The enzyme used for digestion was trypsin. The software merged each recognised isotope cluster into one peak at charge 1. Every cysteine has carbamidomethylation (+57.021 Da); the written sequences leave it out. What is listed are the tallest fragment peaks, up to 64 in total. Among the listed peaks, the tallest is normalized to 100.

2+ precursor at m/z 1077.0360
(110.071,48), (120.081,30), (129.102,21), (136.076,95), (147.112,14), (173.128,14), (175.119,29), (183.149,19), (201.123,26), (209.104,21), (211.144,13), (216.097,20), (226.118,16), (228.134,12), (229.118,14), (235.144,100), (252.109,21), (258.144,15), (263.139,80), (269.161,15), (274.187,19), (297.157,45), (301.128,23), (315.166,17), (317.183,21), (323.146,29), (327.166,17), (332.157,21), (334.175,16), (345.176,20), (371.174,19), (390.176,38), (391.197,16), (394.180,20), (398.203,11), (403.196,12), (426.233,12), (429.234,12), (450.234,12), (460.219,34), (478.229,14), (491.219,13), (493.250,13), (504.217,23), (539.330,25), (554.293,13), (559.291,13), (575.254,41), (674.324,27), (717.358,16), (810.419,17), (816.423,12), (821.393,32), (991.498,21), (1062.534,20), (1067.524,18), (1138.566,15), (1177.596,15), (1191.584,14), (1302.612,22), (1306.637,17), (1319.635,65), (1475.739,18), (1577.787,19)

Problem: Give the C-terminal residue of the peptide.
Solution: Tyrosine, symbol Y.

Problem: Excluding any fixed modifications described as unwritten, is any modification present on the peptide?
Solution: No modifications to list.

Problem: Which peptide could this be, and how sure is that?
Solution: YVAGSVTGVGAEAGLFVANHAY 99%

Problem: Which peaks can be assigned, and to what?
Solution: 390.18 is y3+; 504.22 is y4+; 575.25 is y5+; 674.32 is y6+; 821.39 is y7+; 991.50 is y9+; 1062.53 is y10+; 1191.58 is y11+; 1319.64 is y13+; 263.14 is b2+; 334.18 is b3+; 391.20 is b4+; 478.23 is b5+; 1302.61 is y13-NH3+; 460.22 is b5-H2O+; 559.29 is b6-H2O+; 717.36 is b8-H2O+; 816.42 is b9-H2O+; 235.14 is a2+; 450.23 is a5+; 173.13 is int VT-CO; 201.12 is int VT; 209.10 is int HA; 216.10 is int AGS; 228.13 is int VAG; 252.11 is int NH; 258.14 is int VTG; 315.17 is int VAGS; 323.15 is int ANH; 345.18 is int GSVT; 394.18 is int ANHA; 110.07 is Imm-H; 120.08 is Imm-F; 136.08 is Imm-Y

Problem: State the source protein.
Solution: Fructose-bisphosphate aldolase (SFRICE_035466, A0A2H1WAZ2, Spodoptera frugiperda), residues 216 to 237 (not unique: other genes encoding it, 1).